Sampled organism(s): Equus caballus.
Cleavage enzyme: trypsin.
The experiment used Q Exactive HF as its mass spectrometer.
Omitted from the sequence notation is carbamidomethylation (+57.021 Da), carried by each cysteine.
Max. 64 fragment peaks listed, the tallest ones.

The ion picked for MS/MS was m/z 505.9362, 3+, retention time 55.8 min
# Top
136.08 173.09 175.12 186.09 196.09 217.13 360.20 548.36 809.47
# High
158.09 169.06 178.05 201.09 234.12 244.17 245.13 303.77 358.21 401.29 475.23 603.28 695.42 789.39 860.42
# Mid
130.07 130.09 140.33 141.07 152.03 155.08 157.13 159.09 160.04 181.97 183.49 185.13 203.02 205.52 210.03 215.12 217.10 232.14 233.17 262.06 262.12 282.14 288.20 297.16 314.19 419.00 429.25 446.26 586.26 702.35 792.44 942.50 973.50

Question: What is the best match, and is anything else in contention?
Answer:
1) GQLPFLASVQDQGR: 99%

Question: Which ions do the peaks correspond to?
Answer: 175.12 -> y1, 232.14 -> y2, 360.20 -> y3, 475.23 -> y4, 603.28 -> y5, 702.35 -> y6, 789.39 -> y7, 860.42 -> y8, 973.50 -> y9, 186.09 -> b2, 215.12 -> y2-NH3, 586.26 -> y5-NH3, 169.06 -> b2-NH3, 282.14 -> b3-NH3, 158.09 -> a2, 358.21 -> internal LPF, 429.25 -> internal PFLA

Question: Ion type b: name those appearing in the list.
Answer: b2.

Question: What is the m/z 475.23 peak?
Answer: The signal at m/z 475.23 is annotated y4: the last 4 residues (DQGR), charge 1+.

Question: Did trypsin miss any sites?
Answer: The peptide contains none.